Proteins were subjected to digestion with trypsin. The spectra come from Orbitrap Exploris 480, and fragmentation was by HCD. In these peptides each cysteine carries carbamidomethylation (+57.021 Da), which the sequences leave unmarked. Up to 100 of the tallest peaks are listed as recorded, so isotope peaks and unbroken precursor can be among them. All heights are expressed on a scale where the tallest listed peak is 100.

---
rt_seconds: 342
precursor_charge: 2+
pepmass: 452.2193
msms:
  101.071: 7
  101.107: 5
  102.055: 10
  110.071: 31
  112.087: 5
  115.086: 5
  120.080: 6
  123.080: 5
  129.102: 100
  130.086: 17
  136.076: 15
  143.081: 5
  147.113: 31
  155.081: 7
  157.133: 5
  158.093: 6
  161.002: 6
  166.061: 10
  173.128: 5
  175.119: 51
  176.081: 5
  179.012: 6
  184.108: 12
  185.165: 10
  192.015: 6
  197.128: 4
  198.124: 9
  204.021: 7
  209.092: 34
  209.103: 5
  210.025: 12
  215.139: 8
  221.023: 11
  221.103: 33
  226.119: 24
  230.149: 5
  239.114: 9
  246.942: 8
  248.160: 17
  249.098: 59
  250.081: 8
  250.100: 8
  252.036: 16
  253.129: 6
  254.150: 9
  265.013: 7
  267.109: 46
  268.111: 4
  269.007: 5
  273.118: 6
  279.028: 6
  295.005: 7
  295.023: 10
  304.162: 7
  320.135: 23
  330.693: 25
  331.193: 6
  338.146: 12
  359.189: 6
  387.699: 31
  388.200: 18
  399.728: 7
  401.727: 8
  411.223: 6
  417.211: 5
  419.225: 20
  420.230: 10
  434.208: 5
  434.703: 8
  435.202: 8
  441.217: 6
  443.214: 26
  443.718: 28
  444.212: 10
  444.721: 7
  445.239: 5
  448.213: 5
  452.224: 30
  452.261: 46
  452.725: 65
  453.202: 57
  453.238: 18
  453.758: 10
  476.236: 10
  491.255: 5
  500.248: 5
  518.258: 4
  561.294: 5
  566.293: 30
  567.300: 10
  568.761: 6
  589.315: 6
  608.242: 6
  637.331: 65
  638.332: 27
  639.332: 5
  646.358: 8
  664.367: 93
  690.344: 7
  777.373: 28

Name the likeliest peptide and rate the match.
1) Q(deam)HAFGNTK: almost certain, 99%

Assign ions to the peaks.
imm. K: 101.107
a1: 102.055
imm. H: 110.071
imm. F: 120.080
y1-H2O: 129.102
y1-NH3: 130.086
y1: 147.113
y2-H2O: 230.149
a2: 239.114
y2: 248.160
b2-H2O: 249.098
b2-NH3: 250.081
b2-H2O M+1: 250.100
b2: 267.109
b2 M+1: 268.111
int. GNT: 273.118
b3-H2O: 320.135
b3: 338.146
y7 2+: 387.699
y7 2+ M+1: 388.200
y4: 419.225
y4 M+1: 420.230
prec-H2O 2+: 443.214
prec-H2O 2+ M+1: 443.718
y5: 566.293
y5 M+1: 567.300
y6: 637.331
y6 M+1: 638.332
y6 M+2: 639.332

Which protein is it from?
Aminopeptidase N (pepN, A0AB37XBI8, Streptomyces albidoflavus), residues 415 to 422.

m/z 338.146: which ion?
m/z 338.146 is due to b3, that is, the first 3 residues (QHA), charge 1+.

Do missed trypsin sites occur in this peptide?
Missed sites: 0.

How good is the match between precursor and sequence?
Compared with the calculated m/z (452.2196), the error amounts to -0.6 ppm.